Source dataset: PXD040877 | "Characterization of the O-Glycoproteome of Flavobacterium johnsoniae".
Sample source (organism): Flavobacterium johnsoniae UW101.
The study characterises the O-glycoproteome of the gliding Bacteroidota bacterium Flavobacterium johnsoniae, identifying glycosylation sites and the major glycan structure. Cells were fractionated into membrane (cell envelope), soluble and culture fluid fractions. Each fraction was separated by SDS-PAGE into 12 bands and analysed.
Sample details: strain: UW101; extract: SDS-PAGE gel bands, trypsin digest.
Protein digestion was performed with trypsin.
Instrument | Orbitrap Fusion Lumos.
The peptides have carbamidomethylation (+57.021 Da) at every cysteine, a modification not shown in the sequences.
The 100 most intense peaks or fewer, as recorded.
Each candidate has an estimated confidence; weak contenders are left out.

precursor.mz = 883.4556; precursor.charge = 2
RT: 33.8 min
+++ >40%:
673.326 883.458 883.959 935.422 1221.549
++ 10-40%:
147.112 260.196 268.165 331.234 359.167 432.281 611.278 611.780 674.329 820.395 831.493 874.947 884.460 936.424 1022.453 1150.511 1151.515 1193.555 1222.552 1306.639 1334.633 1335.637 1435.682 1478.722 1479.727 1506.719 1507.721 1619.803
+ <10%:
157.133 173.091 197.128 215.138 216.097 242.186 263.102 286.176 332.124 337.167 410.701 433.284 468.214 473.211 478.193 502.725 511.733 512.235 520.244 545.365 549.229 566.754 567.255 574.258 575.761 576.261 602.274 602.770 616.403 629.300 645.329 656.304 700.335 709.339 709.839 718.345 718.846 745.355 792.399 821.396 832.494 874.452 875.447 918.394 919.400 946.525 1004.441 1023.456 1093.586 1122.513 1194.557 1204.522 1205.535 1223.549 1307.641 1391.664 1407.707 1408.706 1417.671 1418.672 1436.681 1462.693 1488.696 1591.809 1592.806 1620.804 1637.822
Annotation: y1 147.112, y2 260.196, y3 331.234, y4 432.281, y5 545.365, y6 616.403, y8 831.493, y9 946.525, y10 1093.586, b3 359.167, b4 473.211, b5 574.258, b6 673.326, b7 820.395, b8 935.422, b8++ 468.214, b9 1022.453, b9++ 511.733, b10 1150.511, b10++ 575.761, b11 1221.549, b11++ 611.278, b12 1334.633, b13 1435.682, b13++ 718.345, b14 1506.719, b15 1619.803, y2-H2O 242.186, y15-H2O 1591.809, b6-NH3 656.304, b8-NH3 918.394, b9-H2O 1004.441, b9-H2O++ 502.725, b10-H2O++ 566.754, b11-NH3 1204.522, b11-H2O++ 602.274, b11-NH3++ 602.770, b13-H2O 1417.671, b13-H2O++ 709.339, b14-H2O 1488.696, b14-NH3++ 745.355, a6 645.329, a7 792.399, a10 1122.513, a11 1193.555, a12 1306.639, a14 1478.722, p-H2O++ 874.452, p-NH3++ 874.947, p++ 883.458, int. TA 173.091, int. LT-H2O 197.128, int. LT 215.138, int. NT 216.097, int. FD 263.102, int. ALT-H2O 268.165, int. ALT 286.176, int. FDSQ 478.193, y4 iso1 433.284, b9++ iso1 512.235, b10-H2O++ iso1 567.255, b10++ iso1 576.261, b11++ iso1 611.780, b6 iso1 674.329, b13-H2O++ iso1 709.839, b13++ iso1 718.846, b7 iso1 821.396, y8 iso1 832.494, p-NH3++ iso1 875.447, p++ iso1 883.959, p++ iso2 884.460, b8-NH3 iso1 919.400, b8 iso1 936.424, b9 iso1 1023.456, b10 iso1 1151.515, a11 iso1 1194.557, b11-NH3 iso1 1205.535, b11 iso1 1222.552, b11 iso2 1223.549, a12 iso1 1307.641, b12 iso1 1335.637, b13-H2O iso1 1418.672, b13 iso1 1436.681, a14 iso1 1479.727, b14 iso1 1507.721, y15-H2O iso1 1592.806, b15 iso1 1620.804
Candidate: RSDNTVFDSQALTALK
Match confidence: 0.99
PTMs: none | Formula: C75H124N22O27 | Monoisotopic mass: 1764.9006 Da | Mass error: -2.3 ppm | Explained intensity: 96% | Bond coverage: 13 of 15 | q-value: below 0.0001 | Protein: Candidate endoglucanase or xyloglucanase Glycoside hydrolase family 5 (Fjoh_0774, A5FLW7) | Position in protein: 483-498 | Species: Flavobacterium johnsoniae